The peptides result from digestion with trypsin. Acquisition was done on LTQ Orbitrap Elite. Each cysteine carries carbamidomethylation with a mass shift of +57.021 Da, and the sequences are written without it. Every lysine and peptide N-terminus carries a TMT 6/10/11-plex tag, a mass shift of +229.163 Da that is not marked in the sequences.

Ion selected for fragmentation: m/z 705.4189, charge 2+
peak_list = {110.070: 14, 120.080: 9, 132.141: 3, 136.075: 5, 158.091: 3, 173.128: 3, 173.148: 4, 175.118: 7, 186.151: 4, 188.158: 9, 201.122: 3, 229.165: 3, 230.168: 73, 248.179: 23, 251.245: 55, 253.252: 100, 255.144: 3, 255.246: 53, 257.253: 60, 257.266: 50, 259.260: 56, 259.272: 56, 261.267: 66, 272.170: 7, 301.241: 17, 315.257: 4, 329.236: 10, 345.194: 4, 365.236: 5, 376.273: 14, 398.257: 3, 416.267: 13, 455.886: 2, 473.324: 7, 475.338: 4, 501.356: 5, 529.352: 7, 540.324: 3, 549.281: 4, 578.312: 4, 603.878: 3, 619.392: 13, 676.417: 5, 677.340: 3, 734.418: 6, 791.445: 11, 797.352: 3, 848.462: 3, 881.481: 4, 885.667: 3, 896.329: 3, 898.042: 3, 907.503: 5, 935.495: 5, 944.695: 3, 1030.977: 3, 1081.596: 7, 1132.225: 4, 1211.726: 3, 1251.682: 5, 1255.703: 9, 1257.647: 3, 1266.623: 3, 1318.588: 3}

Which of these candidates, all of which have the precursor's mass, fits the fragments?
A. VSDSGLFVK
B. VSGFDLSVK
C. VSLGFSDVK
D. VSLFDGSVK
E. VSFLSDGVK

VSLFDGSVK, candidate D. b and y ions with a match: 6 for A, 7 for B, 8 for C, 13 for D and 8 for E.

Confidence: 99%
Annotation: 376.27 (y1) | 475.34 (y2) | 619.39 (y4) | 734.42 (y5) | 881.48 (y6) | 1081.60 (y8) | 329.24 (b1) | 416.27 (b2) | 529.35 (b3) | 676.42 (b4) | 791.45 (b5) | 848.46 (b6) | 935.50 (b7) | 398.26 (b2-18) | 301.24 (a1) | 501.36 (a3) | 907.50 (a7) | 120.08 (imm F) | 230.17 (cleaved tag)